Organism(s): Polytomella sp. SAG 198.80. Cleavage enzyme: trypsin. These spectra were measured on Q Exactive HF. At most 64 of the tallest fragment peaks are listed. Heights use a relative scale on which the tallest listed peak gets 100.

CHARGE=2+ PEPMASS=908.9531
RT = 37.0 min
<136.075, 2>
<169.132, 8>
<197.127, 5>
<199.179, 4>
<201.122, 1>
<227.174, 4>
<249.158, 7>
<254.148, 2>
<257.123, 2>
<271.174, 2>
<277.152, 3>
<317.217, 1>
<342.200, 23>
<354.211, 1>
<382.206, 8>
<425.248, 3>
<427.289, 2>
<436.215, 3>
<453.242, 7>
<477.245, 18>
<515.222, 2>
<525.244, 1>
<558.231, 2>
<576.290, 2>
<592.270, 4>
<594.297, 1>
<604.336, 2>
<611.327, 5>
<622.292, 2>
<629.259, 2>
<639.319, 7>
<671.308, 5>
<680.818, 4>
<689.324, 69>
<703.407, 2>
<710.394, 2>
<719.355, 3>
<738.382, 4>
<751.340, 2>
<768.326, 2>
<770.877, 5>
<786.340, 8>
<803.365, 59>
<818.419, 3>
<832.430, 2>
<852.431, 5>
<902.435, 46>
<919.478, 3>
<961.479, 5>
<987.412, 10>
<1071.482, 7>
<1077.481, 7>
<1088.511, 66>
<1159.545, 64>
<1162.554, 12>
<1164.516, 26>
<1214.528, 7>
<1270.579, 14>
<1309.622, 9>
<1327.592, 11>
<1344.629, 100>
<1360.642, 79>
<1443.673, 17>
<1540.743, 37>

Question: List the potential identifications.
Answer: YIPVGQAWVNPDC[Carbamidomethyl]GLK
Probability correct: 99%

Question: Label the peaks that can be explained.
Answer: 317.217 y3, 477.245 y4, 592.270 y5, 689.324 y6, 803.365 y7, 902.435 y8, 1088.511 y9, 1159.545 y10, 1344.629 y12, 1540.743 y14, 770.877 y14 2+, 277.152 b2, 671.308 y6-H2O, 786.340 y7-NH3, 1071.482 y9-NH3, 1270.579 y11-NH3, 1327.592 y12-NH3, 818.419 y15-H2O 2+, 249.158 a2, 169.132 internal-PV-CO, 197.127 internal-PV, 254.148 internal-PVG, 257.123 internal-GQA, 382.206 internal-PVGQ, 453.242 internal-PVGQA, 639.319 internal-PVGQAW, 136.075 Imm-Y

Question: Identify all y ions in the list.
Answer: y3, y4, y5, y6, y7, y8, y9, y10, y12 and y14.

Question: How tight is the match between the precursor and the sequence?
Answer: Referenced to the computed m/z of 908.9562, the error is -3.4 ppm.